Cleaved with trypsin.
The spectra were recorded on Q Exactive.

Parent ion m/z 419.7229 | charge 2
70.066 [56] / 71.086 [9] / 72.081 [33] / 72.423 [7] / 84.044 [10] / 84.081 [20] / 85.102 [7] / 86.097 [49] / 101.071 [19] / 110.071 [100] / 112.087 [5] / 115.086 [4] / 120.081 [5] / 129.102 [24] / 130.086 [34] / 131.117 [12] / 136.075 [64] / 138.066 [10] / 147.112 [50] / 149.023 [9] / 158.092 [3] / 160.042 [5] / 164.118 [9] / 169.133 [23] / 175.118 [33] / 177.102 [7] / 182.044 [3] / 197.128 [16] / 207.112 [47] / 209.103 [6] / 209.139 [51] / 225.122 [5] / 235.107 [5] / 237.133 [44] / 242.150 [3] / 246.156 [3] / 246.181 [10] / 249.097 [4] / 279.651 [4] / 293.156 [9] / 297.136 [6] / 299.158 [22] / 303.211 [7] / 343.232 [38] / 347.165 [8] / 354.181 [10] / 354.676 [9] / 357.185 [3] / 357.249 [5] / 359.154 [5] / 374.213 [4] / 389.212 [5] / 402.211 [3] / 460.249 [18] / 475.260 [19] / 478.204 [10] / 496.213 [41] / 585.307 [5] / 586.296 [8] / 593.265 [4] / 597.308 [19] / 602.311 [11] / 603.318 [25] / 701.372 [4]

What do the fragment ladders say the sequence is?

Precursor: m/z 419.7229; charge: 2+; neutral mass: 837.431 Da.

Series: y; read from: C-terminus; start: water plus a proton (19.018):
y1 147.112: +128.094 = K
y2 246.181: +99.069 = V
y3 343.232: +97.051 = P
y? 602.311: +259.079 = unidentified residues
y? 701.372: +99.061 = V
Subtract the last y ion from the whole peptide (MH+): 137.07 = H

The b-ion series, read from the N-terminus, with a start of 1.007 (one proton):
b2 237.133: +236.126 = maybe H + V; order not shown
b? 496.213: +259.080 = maybe M + Q; order not shown
b? 593.265: +97.052 = P
From the last b ion up to MH+ less water: 227.16 = maybe K + V; order not shown

What the steps support is HV[259.080]PVK; they leave the rest open.

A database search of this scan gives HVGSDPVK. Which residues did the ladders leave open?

GSD weighs 259.080, for the gap of 259.080.
The peptide's calculated mass is 837.434 Da.

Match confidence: almost certain
Marked peaks:
- 70.066: immonium P
- 72.081: immonium V
- 84.081: immonium K-NH3
- 110.071: immonium H
- 129.102: y1-H2O+
- 130.086: y1-NH3+
- 147.112: y1+
- 169.133: int PV-CO
- 197.128: int PV
- 209.139: a2+
- 237.133: b2+
- 246.181: y2+
- 297.136: b6++
- 343.232: y3+
- 359.154: int VGSD
- 478.204: b5-H2O+
- 496.213: b5+
- 593.265: b6+
- 602.311: y6+
- 701.372: y7+